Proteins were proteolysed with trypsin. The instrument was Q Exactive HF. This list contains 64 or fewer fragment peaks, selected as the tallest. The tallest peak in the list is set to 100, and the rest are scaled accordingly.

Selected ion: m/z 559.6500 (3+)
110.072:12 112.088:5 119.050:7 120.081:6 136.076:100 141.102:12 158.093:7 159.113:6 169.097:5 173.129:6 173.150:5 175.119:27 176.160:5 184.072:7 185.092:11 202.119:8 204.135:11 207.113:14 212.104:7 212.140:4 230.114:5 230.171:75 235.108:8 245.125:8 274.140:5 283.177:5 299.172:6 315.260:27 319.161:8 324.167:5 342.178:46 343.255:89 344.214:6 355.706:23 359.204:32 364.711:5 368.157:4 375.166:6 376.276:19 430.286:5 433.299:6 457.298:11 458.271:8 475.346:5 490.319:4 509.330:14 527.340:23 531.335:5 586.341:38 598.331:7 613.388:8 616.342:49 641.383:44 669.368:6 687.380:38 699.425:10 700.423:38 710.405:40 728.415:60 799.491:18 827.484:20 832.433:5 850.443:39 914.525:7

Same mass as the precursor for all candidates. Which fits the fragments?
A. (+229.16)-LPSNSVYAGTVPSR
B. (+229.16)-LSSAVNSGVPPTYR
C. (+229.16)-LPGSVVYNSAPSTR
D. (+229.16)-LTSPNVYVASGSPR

A

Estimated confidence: 90%
Interpreted peaks: imm. Y = 136.076, b1 = 343.255, tag ion = 230.171, b5 = 728.415, y6 = 616.342, y3-NH3 = 342.178, b4 = 641.383, b5-H2O = 710.405, y8 = 850.443, a5 = 700.423, y7 = 687.380, y3 = 359.204, a1 = 315.260, y1 = 175.119, b3 = 527.340, b6 = 827.484, a6 = 799.491, int YA-CO = 207.113, b3-H2O = 509.330, int PS = 185.092, y2-NH3 = 245.125, y4 = 458.271, a4 = 613.388, int YA = 235.108, int AGT-H2O = 212.104, y1-NH3 = 158.093, y6-H2O = 598.331, y7-H2O = 669.368, imm. R-NH3 = 112.088, int AGT = 230.114, y8-H2O = 832.433